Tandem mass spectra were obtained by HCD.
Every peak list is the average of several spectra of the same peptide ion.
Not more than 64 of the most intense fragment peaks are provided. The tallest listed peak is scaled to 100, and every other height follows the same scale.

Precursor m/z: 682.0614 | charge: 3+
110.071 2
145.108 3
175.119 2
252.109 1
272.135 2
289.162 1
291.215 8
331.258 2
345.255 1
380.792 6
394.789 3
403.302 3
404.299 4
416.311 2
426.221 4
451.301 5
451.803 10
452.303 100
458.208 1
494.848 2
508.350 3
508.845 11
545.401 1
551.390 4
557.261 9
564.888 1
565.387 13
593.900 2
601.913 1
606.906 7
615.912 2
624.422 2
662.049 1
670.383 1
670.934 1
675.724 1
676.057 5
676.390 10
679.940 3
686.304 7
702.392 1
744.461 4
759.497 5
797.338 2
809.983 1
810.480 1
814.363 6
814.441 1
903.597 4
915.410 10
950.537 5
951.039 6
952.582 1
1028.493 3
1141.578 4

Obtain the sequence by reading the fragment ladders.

Neutral mass 2043.162 Da (precursor m/z 682.0614, 3+).

y-ion ladder, read starting at the C-terminus, from H2O plus a proton (19.018):
y1 175.119: +156.101 = R
y2 289.162: +114.043 = N
y3 426.221: +137.059 = H
y4 557.261: +131.040 = M
y5 686.304: +129.043 = E
y6 814.363: +128.059 = Q
y7 915.410: +101.047 = T
y8 1028.493: +113.083 = L/I
y9 1141.578: +113.085 = L/I
Step from the last y ion to MH+: 902.59 = residues left unassigned

From these steps alone: (902.59 Da)LLTQEMHNR. L stands for leucine or isoleucine, which have the same mass.

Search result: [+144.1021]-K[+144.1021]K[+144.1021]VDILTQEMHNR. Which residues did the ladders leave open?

The gap of 902.59 is [+144.1021]-K[+144.1021]K[+144.1021]VD, calculated 902.591.
Peptide mass: 2043.162 Da (calculated).

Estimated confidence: almost certain, 99%
Assignments:
b4^2+: 452.303
b6^2+: 565.387
b5^2+: 508.845
parent-NH3^3+: 676.390
y7: 915.410
y4: 557.261
b7-H2O^2+: 606.906
y5: 686.304
y6: 814.363
parent-H2O^3+: 676.057
y9: 1141.578
y3: 426.221
b9^2+: 744.461
b4: 903.597
whole tag: 145.108
b3^2+: 394.789
y8: 1028.493
b8^2+: 679.940
y1: 175.119
b7^2+: 615.912
H immonium: 110.071
y6-NH3: 797.338
y2-NH3: 272.135
y2: 289.162
b10^2+ iso1: 810.480
b2^2+: 345.255
b8-H2O^2+: 670.934
y12^2+: 814.441
b10^2+: 809.983
y7^2+: 458.208
internal HN: 252.109